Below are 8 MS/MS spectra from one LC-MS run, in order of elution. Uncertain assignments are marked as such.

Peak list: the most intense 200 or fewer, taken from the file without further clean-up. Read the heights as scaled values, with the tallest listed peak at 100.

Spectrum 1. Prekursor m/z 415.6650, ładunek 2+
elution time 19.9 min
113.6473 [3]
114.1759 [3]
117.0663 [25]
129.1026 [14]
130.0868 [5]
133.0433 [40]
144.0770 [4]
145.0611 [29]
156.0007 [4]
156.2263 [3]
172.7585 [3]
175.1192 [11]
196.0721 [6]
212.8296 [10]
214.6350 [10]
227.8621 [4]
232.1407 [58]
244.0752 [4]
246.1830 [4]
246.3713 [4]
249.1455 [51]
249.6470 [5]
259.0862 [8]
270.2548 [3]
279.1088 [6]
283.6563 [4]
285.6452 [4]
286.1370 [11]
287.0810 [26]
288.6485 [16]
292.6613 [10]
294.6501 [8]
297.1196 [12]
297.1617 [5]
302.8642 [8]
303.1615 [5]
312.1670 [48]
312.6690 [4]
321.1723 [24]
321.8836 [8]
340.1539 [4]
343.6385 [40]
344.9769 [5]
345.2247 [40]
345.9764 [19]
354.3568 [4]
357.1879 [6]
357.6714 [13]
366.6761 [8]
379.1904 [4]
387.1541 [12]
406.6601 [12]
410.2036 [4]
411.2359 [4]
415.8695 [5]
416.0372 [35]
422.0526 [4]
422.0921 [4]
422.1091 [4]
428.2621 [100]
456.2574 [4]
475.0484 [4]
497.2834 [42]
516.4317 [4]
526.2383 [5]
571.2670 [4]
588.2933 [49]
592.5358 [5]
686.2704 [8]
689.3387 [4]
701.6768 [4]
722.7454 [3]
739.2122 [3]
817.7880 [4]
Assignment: GSC(+57.02)T(+79.97)LGR
Assignment confidence: almost certain
Theoretical neutral mass: 829.3154 Da
Share of listed intensity explained: 49%
Taxon: Homo sapiens
Explained peaks: 117.0663 [a2] | 133.0433 [imm(C(cam))] | 145.0611 [b2] | 175.1192 [y1] | 214.6350 [y4-H3PO4(2+)] | 232.1407 [y2] | 287.0810 [b3-H2O] | 294.6501 [y5-H3PO4(2+)] | 343.6385 [y5(2+)] | 345.2247 [y3] | 366.6761 [p-H3PO4(2+)] | 387.1541 [y6(2+)] | 406.6601 [p-H2O(2+)] | 428.2621 [y4-H3PO4] | 526.2383 [y4] | 588.2933 [y5-H3PO4] | 686.2704 [y5]

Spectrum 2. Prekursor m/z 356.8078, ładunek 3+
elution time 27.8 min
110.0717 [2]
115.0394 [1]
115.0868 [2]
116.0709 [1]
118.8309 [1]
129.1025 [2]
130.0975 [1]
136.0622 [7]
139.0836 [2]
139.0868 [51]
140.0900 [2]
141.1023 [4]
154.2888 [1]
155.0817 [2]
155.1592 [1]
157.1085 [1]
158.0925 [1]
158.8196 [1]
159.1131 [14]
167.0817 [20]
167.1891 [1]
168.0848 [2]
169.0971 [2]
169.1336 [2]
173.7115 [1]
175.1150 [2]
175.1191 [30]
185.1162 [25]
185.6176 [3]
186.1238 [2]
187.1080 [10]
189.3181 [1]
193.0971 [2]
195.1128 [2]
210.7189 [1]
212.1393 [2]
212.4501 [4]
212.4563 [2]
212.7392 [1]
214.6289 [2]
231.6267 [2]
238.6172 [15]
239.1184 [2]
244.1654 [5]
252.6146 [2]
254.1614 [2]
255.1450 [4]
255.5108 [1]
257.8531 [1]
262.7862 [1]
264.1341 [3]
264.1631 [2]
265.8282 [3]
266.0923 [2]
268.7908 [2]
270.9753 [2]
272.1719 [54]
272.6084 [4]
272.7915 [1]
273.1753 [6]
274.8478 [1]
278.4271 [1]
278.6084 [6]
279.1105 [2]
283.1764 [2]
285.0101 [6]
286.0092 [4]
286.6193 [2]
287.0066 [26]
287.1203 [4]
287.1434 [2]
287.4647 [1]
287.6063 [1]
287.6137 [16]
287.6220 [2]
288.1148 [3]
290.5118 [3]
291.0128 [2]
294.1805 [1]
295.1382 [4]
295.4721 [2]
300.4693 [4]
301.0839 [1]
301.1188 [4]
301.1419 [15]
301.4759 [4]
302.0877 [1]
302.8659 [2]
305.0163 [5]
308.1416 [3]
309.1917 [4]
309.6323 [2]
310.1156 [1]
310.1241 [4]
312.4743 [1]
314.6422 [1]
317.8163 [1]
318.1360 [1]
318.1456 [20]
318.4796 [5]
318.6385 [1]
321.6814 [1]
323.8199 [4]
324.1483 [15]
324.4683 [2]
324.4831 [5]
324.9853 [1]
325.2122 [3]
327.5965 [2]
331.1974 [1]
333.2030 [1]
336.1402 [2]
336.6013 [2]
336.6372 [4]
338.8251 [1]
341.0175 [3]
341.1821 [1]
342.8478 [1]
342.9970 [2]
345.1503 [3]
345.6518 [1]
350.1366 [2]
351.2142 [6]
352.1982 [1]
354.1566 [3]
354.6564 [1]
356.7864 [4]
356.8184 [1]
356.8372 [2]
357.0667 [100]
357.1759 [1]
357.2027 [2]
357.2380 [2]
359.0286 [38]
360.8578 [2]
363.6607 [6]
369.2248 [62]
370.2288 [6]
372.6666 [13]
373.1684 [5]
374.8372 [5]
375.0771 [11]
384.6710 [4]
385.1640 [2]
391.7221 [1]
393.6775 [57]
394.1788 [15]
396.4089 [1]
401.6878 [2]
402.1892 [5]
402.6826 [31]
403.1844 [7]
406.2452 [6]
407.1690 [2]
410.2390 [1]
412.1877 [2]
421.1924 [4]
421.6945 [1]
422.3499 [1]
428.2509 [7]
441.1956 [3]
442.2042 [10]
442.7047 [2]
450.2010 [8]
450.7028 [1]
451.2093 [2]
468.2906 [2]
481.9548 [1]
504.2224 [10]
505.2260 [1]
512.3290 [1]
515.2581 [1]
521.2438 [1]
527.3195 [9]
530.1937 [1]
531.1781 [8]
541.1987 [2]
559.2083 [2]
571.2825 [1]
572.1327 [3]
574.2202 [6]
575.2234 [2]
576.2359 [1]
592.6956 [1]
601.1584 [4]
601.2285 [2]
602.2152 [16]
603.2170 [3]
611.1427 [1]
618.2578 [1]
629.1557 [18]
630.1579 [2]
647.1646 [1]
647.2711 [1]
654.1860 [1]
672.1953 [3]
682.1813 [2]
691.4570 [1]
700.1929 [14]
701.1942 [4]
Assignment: no peptide assigned

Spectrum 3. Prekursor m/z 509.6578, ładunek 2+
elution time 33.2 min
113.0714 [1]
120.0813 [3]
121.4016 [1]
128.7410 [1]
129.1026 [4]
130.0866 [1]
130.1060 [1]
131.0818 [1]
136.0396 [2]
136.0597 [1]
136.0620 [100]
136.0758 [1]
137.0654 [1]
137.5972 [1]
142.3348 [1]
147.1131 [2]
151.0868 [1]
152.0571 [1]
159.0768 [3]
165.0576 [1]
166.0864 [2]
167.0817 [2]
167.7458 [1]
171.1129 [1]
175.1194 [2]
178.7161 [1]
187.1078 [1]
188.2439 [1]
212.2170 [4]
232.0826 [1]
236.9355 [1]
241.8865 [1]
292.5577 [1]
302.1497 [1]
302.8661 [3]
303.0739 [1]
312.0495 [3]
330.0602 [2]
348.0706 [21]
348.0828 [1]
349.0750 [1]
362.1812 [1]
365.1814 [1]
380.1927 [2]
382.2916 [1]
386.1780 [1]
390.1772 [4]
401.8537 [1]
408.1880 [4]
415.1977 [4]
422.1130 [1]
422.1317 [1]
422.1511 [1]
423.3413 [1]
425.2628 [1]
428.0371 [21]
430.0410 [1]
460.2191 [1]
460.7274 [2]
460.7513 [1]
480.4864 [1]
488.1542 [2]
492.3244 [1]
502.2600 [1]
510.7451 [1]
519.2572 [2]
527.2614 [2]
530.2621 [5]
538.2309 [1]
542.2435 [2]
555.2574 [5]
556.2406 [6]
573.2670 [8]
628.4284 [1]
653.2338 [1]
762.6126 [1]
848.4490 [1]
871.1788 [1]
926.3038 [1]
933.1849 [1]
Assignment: none found

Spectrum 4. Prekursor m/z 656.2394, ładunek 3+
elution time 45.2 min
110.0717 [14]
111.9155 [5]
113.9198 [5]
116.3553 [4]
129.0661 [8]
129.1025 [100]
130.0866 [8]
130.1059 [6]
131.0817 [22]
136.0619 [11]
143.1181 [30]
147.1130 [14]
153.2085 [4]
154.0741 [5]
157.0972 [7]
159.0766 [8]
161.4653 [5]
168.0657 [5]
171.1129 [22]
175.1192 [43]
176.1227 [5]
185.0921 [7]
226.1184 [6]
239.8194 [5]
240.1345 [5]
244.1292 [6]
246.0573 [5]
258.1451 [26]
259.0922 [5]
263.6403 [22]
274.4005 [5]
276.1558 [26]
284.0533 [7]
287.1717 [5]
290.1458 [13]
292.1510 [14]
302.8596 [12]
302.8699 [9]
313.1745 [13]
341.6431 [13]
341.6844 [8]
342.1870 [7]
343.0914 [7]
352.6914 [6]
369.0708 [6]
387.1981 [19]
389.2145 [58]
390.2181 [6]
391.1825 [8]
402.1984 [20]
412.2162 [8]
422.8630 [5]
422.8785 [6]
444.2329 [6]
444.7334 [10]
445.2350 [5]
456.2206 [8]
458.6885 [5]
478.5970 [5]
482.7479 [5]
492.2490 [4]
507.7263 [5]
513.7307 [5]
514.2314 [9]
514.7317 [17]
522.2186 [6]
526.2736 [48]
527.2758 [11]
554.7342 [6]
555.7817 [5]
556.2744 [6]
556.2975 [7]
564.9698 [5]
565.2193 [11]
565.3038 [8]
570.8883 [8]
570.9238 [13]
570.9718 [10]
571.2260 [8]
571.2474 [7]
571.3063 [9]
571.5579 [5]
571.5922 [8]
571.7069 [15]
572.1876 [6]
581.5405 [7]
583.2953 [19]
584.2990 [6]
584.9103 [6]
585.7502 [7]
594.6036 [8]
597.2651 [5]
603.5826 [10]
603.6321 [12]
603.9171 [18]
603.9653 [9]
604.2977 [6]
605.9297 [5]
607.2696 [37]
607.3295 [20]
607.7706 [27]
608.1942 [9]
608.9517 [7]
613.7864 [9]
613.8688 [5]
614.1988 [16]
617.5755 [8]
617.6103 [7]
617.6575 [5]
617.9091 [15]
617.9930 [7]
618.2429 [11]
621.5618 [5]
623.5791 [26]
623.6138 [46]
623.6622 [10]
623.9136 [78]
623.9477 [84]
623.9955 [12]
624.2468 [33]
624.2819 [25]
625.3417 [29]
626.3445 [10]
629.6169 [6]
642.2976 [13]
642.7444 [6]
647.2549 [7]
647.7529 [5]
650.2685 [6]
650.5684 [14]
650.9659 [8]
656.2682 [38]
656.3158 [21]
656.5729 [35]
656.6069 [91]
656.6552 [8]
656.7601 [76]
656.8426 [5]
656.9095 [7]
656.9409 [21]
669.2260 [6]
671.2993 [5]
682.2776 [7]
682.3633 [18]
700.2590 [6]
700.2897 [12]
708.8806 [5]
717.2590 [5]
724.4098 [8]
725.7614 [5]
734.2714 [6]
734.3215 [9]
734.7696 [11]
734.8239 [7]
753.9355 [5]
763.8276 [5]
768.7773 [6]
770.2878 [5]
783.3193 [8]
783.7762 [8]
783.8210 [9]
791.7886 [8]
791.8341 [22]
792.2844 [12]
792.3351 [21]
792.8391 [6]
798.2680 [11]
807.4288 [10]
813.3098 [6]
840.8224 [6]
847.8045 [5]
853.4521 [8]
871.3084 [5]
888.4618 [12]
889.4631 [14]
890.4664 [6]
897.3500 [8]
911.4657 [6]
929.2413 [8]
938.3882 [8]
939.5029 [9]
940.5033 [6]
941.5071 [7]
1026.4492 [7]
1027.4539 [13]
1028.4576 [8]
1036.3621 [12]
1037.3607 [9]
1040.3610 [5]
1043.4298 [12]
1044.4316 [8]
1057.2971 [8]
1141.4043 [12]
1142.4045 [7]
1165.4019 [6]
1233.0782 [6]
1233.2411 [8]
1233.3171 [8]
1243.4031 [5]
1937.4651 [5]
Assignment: no confident match

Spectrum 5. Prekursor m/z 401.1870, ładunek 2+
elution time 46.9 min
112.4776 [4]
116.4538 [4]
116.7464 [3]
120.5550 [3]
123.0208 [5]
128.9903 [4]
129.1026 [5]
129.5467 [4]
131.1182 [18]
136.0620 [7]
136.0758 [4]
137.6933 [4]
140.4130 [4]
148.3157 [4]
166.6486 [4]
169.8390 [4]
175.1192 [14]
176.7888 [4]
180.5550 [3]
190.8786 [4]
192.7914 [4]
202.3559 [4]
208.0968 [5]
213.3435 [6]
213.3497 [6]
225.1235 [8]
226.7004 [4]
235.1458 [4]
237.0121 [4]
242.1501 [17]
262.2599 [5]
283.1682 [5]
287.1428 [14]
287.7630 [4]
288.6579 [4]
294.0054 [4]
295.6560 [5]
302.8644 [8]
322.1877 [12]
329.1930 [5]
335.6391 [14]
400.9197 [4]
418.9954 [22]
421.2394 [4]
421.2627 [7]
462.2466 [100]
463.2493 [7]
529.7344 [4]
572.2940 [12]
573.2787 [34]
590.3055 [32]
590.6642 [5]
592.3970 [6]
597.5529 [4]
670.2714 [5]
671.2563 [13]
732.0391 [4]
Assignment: none found

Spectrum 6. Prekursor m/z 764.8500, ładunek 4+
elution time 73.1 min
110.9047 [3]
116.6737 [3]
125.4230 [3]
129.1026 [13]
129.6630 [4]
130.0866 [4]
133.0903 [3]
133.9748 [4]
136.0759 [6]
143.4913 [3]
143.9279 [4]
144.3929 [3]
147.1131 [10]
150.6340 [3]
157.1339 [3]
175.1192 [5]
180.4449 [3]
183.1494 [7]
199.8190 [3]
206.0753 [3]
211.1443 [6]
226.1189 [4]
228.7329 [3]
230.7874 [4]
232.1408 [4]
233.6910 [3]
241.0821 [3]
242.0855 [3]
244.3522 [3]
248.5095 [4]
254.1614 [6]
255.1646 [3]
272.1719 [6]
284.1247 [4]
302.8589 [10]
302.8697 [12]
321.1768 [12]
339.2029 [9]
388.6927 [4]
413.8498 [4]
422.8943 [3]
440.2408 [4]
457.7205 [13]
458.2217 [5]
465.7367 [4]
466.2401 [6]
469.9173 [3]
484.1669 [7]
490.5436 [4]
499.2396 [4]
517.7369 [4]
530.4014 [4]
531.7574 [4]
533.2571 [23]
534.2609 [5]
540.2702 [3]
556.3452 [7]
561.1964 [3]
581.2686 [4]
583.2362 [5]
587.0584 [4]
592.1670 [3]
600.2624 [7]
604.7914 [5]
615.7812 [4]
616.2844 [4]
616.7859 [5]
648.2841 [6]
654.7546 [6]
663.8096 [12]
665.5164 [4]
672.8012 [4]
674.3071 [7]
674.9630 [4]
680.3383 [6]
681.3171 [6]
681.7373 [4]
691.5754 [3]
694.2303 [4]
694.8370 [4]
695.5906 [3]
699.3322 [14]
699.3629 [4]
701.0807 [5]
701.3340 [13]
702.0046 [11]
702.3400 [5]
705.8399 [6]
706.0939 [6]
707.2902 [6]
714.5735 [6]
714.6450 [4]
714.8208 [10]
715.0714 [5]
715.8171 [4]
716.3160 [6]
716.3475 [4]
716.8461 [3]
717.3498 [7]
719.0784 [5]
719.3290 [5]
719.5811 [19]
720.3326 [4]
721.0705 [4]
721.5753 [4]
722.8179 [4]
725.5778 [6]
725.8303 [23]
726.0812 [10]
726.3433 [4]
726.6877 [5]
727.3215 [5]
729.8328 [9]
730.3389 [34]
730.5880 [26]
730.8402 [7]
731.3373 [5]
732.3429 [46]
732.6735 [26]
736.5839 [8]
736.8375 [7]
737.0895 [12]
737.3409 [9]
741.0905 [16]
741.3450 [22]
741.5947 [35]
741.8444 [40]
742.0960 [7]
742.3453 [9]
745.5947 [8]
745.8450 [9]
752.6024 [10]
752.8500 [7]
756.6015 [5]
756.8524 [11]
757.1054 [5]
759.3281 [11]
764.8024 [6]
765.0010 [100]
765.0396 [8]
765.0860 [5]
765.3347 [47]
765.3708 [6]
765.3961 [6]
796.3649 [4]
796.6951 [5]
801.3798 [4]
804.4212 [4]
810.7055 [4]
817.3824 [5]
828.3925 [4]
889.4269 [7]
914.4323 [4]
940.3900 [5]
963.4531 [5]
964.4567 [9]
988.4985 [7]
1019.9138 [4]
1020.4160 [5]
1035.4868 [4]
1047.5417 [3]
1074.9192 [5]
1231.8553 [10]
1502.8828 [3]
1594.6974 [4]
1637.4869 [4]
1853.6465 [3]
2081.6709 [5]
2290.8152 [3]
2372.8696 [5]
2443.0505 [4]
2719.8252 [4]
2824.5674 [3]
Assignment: unidentified

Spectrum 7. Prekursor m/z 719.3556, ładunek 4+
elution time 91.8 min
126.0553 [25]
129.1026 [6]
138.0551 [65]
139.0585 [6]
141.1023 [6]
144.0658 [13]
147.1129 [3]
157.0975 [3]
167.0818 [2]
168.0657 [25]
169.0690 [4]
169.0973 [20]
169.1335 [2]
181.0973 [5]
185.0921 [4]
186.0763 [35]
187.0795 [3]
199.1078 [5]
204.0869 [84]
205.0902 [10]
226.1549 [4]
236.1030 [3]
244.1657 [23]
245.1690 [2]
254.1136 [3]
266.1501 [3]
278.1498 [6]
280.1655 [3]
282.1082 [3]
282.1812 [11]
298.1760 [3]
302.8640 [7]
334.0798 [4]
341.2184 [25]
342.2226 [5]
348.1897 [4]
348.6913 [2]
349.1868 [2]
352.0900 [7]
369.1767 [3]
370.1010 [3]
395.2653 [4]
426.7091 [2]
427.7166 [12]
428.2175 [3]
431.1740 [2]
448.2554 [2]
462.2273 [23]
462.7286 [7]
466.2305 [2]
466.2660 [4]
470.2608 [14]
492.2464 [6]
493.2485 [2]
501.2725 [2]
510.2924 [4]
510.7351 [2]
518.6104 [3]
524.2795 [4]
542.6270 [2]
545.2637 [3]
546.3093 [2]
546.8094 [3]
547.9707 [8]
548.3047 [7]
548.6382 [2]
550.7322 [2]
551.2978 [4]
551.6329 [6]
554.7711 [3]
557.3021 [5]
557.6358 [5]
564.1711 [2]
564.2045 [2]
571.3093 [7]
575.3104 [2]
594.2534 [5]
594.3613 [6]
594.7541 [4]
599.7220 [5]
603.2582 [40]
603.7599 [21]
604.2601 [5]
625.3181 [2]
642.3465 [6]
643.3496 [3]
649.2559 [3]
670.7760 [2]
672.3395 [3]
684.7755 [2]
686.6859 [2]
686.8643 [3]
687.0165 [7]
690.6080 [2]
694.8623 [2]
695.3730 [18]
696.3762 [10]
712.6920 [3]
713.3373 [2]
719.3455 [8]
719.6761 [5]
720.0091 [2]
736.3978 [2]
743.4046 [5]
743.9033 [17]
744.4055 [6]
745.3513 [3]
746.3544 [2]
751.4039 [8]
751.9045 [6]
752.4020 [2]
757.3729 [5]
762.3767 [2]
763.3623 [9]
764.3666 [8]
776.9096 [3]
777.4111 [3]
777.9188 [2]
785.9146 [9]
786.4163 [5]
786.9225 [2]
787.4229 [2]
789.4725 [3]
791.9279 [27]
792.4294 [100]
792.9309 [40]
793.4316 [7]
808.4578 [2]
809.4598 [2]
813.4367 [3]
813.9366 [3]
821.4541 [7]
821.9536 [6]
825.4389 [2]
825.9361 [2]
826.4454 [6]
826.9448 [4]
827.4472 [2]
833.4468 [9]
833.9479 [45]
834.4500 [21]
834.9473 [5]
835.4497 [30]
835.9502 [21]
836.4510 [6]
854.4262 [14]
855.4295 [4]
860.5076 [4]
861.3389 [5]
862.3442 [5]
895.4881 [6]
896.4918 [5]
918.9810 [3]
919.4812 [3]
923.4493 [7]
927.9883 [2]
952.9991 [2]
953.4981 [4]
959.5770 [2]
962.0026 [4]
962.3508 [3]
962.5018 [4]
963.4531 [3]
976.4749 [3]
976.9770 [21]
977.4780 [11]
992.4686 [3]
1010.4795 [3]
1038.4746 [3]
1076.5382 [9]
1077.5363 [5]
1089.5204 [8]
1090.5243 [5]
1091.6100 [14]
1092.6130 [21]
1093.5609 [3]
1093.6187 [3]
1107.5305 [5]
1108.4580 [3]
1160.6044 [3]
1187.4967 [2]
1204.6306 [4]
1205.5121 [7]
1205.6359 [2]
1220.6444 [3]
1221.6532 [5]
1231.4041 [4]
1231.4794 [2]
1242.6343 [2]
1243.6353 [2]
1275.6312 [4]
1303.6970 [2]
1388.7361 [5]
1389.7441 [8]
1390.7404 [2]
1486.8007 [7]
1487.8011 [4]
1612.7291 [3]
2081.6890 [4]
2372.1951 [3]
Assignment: unknown

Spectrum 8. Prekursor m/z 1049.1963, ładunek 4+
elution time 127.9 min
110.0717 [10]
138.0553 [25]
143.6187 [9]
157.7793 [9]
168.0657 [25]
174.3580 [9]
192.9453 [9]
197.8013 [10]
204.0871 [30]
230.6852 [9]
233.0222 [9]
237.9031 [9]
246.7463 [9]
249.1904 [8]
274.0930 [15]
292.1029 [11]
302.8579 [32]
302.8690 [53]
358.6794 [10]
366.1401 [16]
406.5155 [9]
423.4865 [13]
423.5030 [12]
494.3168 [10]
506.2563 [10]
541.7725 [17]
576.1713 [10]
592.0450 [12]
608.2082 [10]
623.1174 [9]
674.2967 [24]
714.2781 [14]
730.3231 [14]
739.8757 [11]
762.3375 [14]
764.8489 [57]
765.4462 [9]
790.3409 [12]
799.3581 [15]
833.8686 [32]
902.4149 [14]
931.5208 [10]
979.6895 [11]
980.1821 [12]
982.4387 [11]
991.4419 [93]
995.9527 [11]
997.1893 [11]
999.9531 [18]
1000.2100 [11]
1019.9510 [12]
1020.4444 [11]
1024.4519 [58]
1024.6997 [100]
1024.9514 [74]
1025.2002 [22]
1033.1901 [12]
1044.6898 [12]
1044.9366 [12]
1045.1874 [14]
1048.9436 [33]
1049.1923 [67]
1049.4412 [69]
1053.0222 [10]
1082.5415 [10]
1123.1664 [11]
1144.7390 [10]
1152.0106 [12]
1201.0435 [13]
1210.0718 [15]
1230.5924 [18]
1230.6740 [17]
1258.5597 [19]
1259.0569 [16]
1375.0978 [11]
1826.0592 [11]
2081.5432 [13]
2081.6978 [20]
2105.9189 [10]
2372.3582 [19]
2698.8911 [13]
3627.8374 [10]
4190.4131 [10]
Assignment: no reliable match

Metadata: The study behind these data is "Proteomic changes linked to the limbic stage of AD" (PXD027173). organism=Homo sapiens. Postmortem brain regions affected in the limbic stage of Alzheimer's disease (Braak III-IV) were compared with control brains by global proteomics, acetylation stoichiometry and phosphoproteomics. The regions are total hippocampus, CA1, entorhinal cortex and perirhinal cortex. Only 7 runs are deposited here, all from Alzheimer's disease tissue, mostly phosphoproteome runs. The sample: material: brain tissue, entorhinal cortex; clinical group: Alzheimer's disease (Braak stage III-IV); extract: Fe(III)-IMAC phosphopeptide enrichment. Protease for the digest: trypsin. Acquisition: HCD on Q Exactive HF.